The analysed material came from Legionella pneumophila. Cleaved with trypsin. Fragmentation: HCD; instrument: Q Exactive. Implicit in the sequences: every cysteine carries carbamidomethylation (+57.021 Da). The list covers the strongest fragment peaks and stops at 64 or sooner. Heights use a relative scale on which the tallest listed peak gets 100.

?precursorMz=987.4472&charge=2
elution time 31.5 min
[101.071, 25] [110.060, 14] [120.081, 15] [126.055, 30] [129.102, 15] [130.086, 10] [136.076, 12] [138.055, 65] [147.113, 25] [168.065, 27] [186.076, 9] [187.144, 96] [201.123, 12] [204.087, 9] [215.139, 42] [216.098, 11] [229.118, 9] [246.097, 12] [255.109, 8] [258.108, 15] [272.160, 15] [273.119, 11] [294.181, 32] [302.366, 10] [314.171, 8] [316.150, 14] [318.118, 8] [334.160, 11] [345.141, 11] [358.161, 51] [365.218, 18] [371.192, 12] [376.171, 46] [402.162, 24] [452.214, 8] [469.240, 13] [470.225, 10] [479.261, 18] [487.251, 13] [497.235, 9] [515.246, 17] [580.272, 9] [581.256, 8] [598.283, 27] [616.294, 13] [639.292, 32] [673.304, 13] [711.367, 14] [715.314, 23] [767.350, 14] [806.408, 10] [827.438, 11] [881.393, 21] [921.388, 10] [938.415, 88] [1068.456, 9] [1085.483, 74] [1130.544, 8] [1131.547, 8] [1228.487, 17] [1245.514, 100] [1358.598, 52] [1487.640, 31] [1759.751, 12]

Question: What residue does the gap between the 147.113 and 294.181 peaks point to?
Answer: Subtraction gives 147.068, which matches the residue mass of phenylalanine (F) (147.068).

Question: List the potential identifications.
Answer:
- TIGSQELCFGNQCNAFK | firm, 99%

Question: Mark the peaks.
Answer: 101.071 immonium Q, 120.081 immonium F, 129.102 y1-H2O, 130.086 y1-NH3, 147.113 y1, 187.144 a2, 215.139 b2, 216.098 internal-SQ, 255.109 internal-GSQ-H2O, 258.108 internal-QE, 272.160 b3, 273.119 internal-GSQ, 294.181 y2, 345.141 internal-SQE, 365.218 y3, 371.192 internal-QEL, 402.162 internal-GSQE, 469.240 b5-H2O, 470.225 b5-NH3, 479.261 y4, 487.251 b5, 598.283 b6-H2O, 616.294 b6, 639.292 y5, 711.367 b7-H2O, 767.350 y6, 881.393 y7, 921.388 y8-NH3, 938.415 y8, 1068.456 y9-NH3, 1085.483 y9, 1228.487 y10-NH3, 1245.514 y10, 1358.598 y11, 1487.640 y12, 1759.751 y15

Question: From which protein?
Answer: Uncharacterized protein (JBJ86_11090, A0A131ML88), residues 175 to 191; the same sequence is also encoded elsewhere (other genes: 3).

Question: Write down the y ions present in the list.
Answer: y1, y2, y3, y4, y5, y6, y7, y8, y9, y10, y11, y12 and y15.